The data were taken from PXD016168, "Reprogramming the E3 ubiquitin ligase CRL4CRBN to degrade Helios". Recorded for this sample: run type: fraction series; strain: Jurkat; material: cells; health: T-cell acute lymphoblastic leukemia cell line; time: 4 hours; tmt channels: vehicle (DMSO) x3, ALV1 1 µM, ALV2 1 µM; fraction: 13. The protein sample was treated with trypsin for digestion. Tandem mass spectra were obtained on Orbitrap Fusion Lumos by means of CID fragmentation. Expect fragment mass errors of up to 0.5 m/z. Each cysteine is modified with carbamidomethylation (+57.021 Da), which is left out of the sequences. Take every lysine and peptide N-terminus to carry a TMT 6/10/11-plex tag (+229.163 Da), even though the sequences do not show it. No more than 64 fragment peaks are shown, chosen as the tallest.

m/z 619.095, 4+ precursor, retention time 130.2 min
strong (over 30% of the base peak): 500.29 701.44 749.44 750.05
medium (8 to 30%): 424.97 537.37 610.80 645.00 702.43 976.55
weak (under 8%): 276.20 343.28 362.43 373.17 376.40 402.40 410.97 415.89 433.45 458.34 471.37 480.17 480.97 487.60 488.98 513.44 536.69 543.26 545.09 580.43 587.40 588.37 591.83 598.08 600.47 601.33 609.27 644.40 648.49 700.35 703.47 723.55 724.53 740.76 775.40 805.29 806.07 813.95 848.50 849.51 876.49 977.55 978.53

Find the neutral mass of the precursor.
Computed: 2472.351 Da. Method: (m/z − 1.00728) × 4.

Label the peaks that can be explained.
y(11) 3+	500.29
y(11) 2+	749.44
b(4)	701.44
b(4) isotope	702.43
b(5) 2+	424.97
b(6)	976.55
b(7) 2+ or y(12)-NH3 3+	537.37
b(5)	848.50
b(6) isotope	977.55
y(9) 2+	644.40
b(3)	587.40
b(5) isotope	849.51
b(2)	458.34
y(1)	376.40
y(4) 2+	362.43
y(6) 2+	487.60
b(3) isotope	588.37

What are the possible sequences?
{"LDENFQPIAQDHLPLHK": "99%"}

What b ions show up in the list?
b2, b3, b4, b5 and b6.

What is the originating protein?
Peroxidasin homolog (PXDN, Q92626), residues 1084 to 1100.

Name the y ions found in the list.
y1, y4, y6, y9 and y11.